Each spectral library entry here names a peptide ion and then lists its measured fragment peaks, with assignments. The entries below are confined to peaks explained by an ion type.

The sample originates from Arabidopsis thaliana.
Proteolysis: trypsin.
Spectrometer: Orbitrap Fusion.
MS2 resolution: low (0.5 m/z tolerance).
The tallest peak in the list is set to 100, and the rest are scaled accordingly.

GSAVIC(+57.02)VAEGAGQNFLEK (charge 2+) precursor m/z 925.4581
129.2 [46] y1-H2O
198.1 [31] b3-H2O
216.3 [35] b3
287.3 [46] a4
315.2 [78] b4
389.3 [29] y3
400.4 [24] a5
428.3 [40] b5
588.3 [27] b6
650.5 [28] y5
669.5 [28] b7-H2O
835.6 [74] y7
836.5 [48] y7 13C
887.7 [35] b9
916.7 [67] precursor-H2O++
963.6 [81] y9
1092.7 [54] y10
1093.6 [39] y10 13C
1163.6 [100] y11
1164.7 [72] y11 13C
1262.8 [47] y12
1263.8 [39] y12 13C
1314.8 [71] b14
1315.8 [34] b14 13C
1422.7 [67] y13
1423.8 [61] y13 13C
Chance of being right: 0.99

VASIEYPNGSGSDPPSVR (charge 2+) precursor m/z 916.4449
136.2 [10] imm Y
175.2 [16] y1
258.2 [10] b3
353.3 [11] b4-H2O
361.2 [11] y3
482.2 [11] b5-H2O
555.3 [100] y5
556.3 [19] y5 13C
635.3 [11] a6
645.4 [18] b6-H2O
670.4 [9] y6
907.4 [29] precursor-H2O++
1072.7 [9] y11
1169.5 [94] y12
1170.7 [41] y12 13C
1332.6 [18] y13
1333.6 [14] y13 13C
1461.8 [11] y14
Chance of being right: 0.99

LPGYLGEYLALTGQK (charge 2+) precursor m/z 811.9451
129.1 [35] y1-H2O
136.1 [60] imm Y
183.2 [35] a2
211.3 [24] b2
332.3 [26] y3
403.4 [28] a4
431.3 [38] b4
544.4 [20] b5
617.4 [24] y6
730.5 [28] y7
755.6 [100] y14++
802.6 [49] precursor-H2O++
1079.6 [68] y10
1080.6 [37] y10 13C
1192.7 [27] y11
1193.7 [21] y11 13C
1412.8 [20] y13
Chance of being right: 0.99

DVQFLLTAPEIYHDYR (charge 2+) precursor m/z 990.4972
136.2 [12] imm Y
175.2 [12] y1
187.2 [15] a2
215.2 [20] b2
338.3 [32] y2
343.2 [55] b3
453.2 [10] y3
490.3 [56] b4
491.4 [13] b4 13C
575.4 [10] a5
590.3 [10] y4
603.4 [45] b5
604.4 [15] b5 13C
716.5 [14] b6
753.4 [19] y5
754.5 [10] y5 13C
800.6 [10] b7-NH3
819.7 [11] y13++
870.6 [17] b8-H2O
883.5 [11] y14++
981.8 [27] precursor-H2O++
1092.6 [100] y8
1093.6 [78] y8 13C
1097.7 [10] b10-NH3
1163.6 [50] y9
1164.6 [36] y9 13C
1264.7 [65] y10
1265.7 [58] y10 13C
1377.8 [44] y11
1378.8 [42] y11 13C
1490.9 [14] y12
1491.9 [13] y12 13C
Chance of being right: 0.99

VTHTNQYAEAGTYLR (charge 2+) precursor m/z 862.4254
173.2 [3] a2
175.2 [9] y1
320.2 [8] b3-H2O
338.2 [16] b3
421.3 [4] b4-H2O
439.2 [13] b4
440.4 [5] b4 13C
451.4 [4] y3
553.3 [7] b5
609.5 [9] y5
680.5 [15] y6
681.5 [16] b6
753.6 [32] y13-H2O++
762.7 [88] y13++
813.2 [25] y14++
853.7 [100] precursor-H2O++
915.5 [5] b8
1043.6 [19] y9
1115.6 [5] b10
1171.7 [12] y10
1285.7 [23] y11
1286.7 [22] y11 13C
1386.7 [26] y12
1387.8 [21] y12 13C
1549.9 [4] b14
Chance of being right: 0.99